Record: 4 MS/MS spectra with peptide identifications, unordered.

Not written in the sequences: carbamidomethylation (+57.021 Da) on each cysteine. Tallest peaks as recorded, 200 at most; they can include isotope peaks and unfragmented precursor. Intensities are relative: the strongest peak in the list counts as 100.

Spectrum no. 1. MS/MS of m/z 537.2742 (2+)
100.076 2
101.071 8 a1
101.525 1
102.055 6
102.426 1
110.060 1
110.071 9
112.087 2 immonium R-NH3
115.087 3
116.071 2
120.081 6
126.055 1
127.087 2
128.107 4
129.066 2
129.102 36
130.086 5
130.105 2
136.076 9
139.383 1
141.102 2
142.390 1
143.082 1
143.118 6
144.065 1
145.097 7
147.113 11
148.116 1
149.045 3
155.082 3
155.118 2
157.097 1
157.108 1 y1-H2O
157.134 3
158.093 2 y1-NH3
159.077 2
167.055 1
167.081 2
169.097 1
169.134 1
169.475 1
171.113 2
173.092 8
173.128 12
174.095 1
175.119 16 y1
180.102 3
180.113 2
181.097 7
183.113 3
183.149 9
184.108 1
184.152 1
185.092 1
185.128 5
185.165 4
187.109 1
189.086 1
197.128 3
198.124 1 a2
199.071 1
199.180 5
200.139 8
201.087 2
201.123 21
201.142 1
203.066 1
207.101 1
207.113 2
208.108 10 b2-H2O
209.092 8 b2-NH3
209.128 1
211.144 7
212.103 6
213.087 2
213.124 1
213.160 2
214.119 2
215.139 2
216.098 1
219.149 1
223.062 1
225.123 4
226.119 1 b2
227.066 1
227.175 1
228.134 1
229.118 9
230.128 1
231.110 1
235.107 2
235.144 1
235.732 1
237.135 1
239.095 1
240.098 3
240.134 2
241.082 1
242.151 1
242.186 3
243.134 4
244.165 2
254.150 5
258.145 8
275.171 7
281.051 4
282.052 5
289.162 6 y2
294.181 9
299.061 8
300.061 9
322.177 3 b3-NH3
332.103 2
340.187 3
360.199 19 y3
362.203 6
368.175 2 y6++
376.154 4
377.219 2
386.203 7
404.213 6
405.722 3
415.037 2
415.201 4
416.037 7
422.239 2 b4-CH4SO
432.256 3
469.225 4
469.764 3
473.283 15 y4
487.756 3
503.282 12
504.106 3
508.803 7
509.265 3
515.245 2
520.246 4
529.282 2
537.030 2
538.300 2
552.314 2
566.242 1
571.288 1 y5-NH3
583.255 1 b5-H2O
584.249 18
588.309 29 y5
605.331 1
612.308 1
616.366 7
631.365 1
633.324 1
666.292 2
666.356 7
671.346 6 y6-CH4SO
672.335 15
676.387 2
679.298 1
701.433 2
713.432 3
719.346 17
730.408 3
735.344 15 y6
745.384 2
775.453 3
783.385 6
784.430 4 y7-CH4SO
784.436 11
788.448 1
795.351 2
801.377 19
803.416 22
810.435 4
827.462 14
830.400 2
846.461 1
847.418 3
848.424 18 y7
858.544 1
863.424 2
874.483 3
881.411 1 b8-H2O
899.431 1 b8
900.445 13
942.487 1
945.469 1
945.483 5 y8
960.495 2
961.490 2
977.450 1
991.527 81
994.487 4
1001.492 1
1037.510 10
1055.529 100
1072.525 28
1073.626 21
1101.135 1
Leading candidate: QPLM(+15.99)DLANR
Assignment confidence: 99%
Cleavages seen: 8 of 8

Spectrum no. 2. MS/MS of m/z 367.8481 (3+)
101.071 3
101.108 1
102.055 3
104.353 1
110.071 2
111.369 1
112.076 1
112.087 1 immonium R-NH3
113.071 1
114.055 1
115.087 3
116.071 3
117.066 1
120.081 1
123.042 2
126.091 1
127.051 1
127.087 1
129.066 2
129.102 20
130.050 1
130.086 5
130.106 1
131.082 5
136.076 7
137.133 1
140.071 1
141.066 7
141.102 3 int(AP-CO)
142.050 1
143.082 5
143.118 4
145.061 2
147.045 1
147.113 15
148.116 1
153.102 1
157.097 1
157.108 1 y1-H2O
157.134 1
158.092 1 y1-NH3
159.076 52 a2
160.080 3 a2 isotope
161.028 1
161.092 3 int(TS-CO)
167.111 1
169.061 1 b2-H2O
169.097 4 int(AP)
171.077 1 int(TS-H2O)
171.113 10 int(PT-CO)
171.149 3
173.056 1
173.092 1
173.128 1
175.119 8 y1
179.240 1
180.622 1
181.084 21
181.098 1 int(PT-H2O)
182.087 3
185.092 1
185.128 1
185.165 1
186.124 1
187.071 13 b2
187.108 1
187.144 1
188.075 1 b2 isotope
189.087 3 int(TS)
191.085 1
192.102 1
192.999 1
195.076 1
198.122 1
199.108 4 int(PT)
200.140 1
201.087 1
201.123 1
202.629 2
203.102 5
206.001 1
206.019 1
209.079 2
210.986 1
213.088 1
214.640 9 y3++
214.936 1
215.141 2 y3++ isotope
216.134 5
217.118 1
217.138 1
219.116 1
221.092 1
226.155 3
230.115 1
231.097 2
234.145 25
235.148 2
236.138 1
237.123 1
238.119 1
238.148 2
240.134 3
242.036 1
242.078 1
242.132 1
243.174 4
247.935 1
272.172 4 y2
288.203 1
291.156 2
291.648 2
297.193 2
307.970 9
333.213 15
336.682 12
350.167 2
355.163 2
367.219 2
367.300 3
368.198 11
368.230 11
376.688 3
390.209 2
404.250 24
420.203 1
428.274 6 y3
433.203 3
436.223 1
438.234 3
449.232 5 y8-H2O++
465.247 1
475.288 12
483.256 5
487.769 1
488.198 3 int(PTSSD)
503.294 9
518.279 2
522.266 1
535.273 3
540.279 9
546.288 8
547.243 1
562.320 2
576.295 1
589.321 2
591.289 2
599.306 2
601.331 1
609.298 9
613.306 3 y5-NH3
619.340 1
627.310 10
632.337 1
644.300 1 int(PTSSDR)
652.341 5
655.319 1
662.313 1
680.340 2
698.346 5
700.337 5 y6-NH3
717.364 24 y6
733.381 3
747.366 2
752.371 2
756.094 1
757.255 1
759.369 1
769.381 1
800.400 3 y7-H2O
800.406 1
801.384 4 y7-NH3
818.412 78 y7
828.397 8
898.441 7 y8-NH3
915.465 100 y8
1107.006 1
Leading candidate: DAPTSSDRPR
Assignment confidence: 99%
Cleavages seen: 6 of 9

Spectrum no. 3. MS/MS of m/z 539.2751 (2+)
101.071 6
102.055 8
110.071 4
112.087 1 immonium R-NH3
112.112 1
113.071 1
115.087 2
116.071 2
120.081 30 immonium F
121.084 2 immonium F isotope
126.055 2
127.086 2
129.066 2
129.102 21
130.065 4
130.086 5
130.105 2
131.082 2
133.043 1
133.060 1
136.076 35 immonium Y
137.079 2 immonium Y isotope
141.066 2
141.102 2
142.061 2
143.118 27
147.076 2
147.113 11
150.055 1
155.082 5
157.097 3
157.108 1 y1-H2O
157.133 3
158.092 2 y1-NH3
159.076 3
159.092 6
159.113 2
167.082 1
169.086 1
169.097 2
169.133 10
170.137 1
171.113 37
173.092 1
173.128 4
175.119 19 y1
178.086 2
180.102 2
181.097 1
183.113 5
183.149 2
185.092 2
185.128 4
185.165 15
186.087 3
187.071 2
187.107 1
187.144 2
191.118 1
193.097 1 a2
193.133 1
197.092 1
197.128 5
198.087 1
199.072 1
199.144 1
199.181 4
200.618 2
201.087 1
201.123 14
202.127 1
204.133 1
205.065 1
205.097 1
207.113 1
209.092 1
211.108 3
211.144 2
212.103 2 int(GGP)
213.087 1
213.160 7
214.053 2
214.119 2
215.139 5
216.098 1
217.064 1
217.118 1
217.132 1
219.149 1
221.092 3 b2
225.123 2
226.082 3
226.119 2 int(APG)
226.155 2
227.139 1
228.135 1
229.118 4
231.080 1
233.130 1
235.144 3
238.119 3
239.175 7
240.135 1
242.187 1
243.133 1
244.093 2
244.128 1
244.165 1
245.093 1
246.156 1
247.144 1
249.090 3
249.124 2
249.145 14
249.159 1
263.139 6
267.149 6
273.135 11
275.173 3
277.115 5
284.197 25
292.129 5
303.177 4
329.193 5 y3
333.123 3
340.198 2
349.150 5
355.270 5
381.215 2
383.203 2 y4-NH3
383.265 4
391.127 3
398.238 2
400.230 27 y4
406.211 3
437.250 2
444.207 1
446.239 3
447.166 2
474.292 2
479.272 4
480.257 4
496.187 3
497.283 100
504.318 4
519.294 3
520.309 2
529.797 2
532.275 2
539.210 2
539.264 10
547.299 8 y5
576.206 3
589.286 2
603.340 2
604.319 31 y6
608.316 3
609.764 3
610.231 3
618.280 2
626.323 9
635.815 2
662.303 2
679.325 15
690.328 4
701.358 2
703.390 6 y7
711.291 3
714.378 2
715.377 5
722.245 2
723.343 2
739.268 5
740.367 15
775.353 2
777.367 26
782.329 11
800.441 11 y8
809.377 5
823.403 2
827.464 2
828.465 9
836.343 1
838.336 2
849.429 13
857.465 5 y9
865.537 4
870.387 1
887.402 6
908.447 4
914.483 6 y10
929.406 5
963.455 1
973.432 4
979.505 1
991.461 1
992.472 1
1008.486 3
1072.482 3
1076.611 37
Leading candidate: YGGPVGFAPGR
Assignment confidence: 99%
Cleavages seen: 9 of 10
From protein: Heterogeneous nuclear ribonucleoprotein 1-like (LOC142166163, A0AC58S6Z6)

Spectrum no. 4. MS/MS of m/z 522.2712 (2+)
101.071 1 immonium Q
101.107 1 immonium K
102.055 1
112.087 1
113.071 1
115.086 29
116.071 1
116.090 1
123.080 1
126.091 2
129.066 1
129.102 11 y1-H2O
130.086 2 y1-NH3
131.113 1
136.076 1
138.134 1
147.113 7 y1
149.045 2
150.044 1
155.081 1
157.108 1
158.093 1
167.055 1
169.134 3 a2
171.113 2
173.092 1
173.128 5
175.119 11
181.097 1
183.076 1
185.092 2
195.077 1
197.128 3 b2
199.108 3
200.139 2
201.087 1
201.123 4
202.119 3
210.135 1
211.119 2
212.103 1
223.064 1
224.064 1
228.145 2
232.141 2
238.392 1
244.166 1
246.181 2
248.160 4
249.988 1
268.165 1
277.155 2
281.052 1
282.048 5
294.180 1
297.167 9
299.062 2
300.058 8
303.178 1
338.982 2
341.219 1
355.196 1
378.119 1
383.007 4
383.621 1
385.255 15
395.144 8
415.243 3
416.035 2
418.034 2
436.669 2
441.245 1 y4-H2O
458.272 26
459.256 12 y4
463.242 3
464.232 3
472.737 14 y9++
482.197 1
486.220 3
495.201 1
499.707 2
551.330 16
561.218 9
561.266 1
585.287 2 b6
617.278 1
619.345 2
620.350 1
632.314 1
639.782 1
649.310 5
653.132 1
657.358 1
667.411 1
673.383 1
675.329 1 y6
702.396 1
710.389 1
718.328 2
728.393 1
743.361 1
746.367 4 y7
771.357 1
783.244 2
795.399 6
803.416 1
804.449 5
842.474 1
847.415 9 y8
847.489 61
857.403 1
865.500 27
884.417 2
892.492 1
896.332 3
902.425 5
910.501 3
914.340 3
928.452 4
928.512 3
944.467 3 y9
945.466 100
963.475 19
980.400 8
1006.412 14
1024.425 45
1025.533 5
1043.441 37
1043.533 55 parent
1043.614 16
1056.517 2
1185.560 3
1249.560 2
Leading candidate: VPTATDPSQK
Assignment confidence: 90%
Cleavages seen: 6 of 9

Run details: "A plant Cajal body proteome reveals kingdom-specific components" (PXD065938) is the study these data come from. The sample is from Nicotiana benthamiana. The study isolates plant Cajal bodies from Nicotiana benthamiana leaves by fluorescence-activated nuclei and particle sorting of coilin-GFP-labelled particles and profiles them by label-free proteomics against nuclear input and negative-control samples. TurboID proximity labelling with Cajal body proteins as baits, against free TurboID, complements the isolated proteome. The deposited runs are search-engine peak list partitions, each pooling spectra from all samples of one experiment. Digestion was done with trypsin. Fragment m/z values are singly charged equivalents where a charge could be assigned, and as recorded otherwise.